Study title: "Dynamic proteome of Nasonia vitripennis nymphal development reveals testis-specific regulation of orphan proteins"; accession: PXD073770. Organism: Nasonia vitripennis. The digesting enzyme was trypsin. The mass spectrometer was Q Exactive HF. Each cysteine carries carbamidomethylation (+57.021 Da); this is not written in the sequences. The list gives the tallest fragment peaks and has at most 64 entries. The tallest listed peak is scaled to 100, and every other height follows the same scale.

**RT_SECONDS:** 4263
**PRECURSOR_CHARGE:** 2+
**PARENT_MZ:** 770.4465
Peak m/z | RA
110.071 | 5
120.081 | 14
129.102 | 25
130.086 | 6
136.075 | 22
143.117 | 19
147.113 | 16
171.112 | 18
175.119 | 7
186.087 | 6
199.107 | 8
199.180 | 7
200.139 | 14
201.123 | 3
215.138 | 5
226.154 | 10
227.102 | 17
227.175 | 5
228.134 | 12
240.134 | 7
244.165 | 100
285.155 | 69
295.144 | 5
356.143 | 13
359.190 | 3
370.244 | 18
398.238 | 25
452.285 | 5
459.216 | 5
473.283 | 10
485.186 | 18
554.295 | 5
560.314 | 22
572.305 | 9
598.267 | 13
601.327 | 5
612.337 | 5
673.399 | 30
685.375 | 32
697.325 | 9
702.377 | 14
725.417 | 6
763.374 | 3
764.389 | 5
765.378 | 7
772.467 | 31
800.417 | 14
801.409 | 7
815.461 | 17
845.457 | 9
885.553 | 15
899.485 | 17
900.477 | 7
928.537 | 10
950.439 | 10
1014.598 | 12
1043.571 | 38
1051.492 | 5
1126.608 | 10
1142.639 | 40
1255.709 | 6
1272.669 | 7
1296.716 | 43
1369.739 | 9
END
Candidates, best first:
1. GINIVDIITNKDPK	very likely
Mods: none
Share of listed intensity explained: 55%
From protein: Fatty acid synthase (A0A7M7H896)
Position in protein: 557-570
Taxon: Nasonia vitripennis
Order not fixed by the main ion series: G1-I2, N10-K11
Annotation: y(1) = 147.11; y(2) = 244.17; y(3) = 359.19; y(5) = 601.33; y(6) = 702.38; y(7) = 815.46; y(8) = 928.54; y(9) = 1043.57; y(10) = 1142.64; b(2) = 171.11; b(3) = 285.16; b(4) = 398.24; b(6) = 612.34; b(7) = 725.42; b(12) = 1296.72; y(1)-H2O = 129.10; y(1)-NH3 = 130.09; y(2)-H2O = 226.15; a(2) = 143.12; a(4) = 370.24; internal-II-CO = 199.18; internal-IN-CO = 200.14; internal-IT = 215.14; internal-II = 227.18; internal-IN = 228.13; internal-TNKD = 459.22
Looks chimeric with: VAPEEEIVISGIAGR/2 at m/z 770.42, with y(1) = 175.12; y(5) = 473.28; y(6) = 560.31; y(7) = 673.40; y(8) = 772.47; y(9) = 885.55; y(10) = 1014.60; y(12) = 1272.67